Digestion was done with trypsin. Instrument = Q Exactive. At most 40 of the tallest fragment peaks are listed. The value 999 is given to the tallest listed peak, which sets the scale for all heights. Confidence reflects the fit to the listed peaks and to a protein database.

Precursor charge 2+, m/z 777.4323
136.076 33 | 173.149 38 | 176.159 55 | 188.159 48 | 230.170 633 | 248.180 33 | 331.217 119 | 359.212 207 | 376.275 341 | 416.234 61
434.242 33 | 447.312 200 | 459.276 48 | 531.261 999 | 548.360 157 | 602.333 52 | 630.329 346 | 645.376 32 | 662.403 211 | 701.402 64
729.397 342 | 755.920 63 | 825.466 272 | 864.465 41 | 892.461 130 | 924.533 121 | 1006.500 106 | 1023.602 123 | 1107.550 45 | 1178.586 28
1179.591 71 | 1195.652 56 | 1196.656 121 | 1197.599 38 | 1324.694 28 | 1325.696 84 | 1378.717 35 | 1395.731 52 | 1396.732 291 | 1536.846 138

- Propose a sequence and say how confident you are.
  (+229.16)-EGDVVYNTAK(+229.16) [99%]

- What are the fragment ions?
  {"376.275": "y1", "447.312": "y2", "548.360": "y3", "662.403": "y4", "825.466": "y5", "924.533": "y6", "1023.602": "y7", "1195.652": "y9", "359.212": "b1", "416.234": "b2", "531.261": "b3", "630.329": "b4", "729.397": "b5", "892.461": "b6", "1006.500": "b7", "1107.550": "b8", "1178.586": "b9", "645.376": "y4-NH3", "331.217": "a1", "602.333": "a4", "701.402": "a5", "864.465": "a6", "136.076": "immonium Y", "230.170": "whole tag"}

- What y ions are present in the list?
  y1, y2, y3, y4, y5, y6, y7 and y9.

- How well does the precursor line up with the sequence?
  Calculated m/z: 777.4324; error: -0.1 ppm.

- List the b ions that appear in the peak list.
  b1, b2, b3, b4, b5, b6, b7, b8 and b9.

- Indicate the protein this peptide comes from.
  Bifunctional autolysin (atl, P0C5Z8), residues 508 to 517 (shared; other genes: 16).